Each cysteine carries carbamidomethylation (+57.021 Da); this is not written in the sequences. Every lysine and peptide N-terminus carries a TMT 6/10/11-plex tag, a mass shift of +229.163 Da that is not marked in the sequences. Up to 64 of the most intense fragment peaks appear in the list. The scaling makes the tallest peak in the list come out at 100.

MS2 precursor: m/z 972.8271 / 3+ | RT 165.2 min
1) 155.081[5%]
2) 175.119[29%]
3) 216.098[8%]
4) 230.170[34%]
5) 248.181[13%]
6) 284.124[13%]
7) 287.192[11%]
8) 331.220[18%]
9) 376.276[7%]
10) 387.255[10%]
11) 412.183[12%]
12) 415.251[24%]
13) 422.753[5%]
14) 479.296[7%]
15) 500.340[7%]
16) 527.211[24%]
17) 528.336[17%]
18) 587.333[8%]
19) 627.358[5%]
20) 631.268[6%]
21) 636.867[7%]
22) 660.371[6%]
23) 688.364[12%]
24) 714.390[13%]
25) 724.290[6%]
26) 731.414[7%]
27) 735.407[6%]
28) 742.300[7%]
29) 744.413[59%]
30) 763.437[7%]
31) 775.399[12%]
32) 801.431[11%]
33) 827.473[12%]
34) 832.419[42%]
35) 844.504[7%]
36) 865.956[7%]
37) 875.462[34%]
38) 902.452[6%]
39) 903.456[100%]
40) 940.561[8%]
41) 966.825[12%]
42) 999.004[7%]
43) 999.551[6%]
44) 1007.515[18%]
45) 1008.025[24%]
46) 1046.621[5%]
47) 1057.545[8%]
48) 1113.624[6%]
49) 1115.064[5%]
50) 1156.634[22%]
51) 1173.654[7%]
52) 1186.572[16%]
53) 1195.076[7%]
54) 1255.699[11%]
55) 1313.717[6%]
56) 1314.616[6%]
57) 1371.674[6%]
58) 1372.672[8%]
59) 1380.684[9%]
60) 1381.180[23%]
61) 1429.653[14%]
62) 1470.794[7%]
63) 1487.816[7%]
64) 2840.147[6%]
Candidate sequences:
#1 GQLCSGAPGEQDSQVSEILSALERR [very high]
Modified residues: only the fixed ones
Chemical formula: C117[13C]4H203N36[15N]O44S
Calculated mass: 2915.4610 Da
Mass error: -0.5 ppm
Share of listed intensity explained: 83%
Bond coverage: 16 of 24
From protein: EMILIN-1 (EMILIN1, Q9Y6C2)
Protein positions: 479-503
Precursor neutral mass: 2915.459 Da
Specificity: one end was not made by the enzyme
Assignments: internal PG 155.081 | y1 175.119 | internal SQ 216.098 | whole tag 230.170 | internal PGE 284.124 | b1 287.192 | y2 331.220 | a2 387.255 | internal PGEQ 412.183 | b2 415.251 | y7(2+) 422.753 | y8(2+) 479.296 | a3 500.340 | internal PGEQD 527.211 | b3 528.336 | y10(2+) 587.333 | y5-NH3 627.358 | y11(2+) 636.867 | a4 660.371 | b4 688.364 | y6-NH3 714.390 | y6 731.414 | y13-H2O(2+) 735.407 | y13(2+) 744.413 | b5 775.399 | y7-NH3 827.473 | b6 832.419 | y7 844.504 | y15(2+) 865.956 | a7 875.462 | b7 903.456 | y8-NH3 940.561 | prec-H2O(3+) 966.825 | y18-NH3(2+) 999.004 | y18(2+) 1007.515 | y18(2+) M+1 1008.025 | y21(2+) 1115.064 | y10-NH3 1156.634 | y10 1173.654 | b10 1186.572 | y22(2+) 1195.076 | y11-NH3 1255.699 | b24(2+) 1371.674 | b12 1429.653 | y13-NH3 1470.794 | y13 1487.816

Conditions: The biological material was derived from Homo sapiens. Proteolysis: trypsin. Mass spectrometer Q Exactive, fragmentation HCD.